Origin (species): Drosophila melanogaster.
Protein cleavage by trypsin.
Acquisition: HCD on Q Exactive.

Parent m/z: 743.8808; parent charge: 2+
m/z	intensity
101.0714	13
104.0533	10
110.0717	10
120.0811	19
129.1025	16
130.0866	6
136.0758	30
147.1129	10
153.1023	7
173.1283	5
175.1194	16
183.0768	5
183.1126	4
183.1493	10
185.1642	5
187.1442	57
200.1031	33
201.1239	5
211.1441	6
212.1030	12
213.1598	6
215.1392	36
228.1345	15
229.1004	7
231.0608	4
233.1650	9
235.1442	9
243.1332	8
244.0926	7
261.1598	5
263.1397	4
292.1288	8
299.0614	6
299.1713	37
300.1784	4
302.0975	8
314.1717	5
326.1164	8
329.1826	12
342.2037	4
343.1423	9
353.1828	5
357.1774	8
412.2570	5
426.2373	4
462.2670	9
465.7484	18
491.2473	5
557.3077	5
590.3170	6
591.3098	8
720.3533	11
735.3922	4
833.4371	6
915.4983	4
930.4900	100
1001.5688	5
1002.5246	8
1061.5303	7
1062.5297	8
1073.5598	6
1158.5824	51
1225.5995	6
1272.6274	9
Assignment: TLNPMPIEESSIR
Confidence in the match: high
Mods: none
Mass error: -1.8 ppm
Matched intensity: 56%
Backbone bonds with an ion: 9 of 12
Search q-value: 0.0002
Neutral mass: 1485.747 Da
Residues whose order the peaks leave open: T1-L2, S10-I12
Marked peaks: 104.0533 (imm. M), 173.1283 (SI-CO internal), 175.1194 (y1), 183.1126 (SI-H2O internal), 183.1493 (PI-CO internal), 187.1442 (a2), 201.1239 (SI internal), 211.1441 (PI internal), 212.1030 (NP internal), 215.1392 (b2), 228.1345 (LN internal), 229.1004 (PM internal), 243.1332 (IE internal), 329.1826 (b3), 343.1423 (NPM internal), 426.2373 (b4), 462.2670 (y4), 465.7484 (y8++), 591.3098 (y5), 720.3533 (y6), 833.4371 (y7), 930.4900 (y8), 1061.5303 (y9), 1062.5297 (y9 isotope), 1158.5824 (y10), 1272.6274 (y11)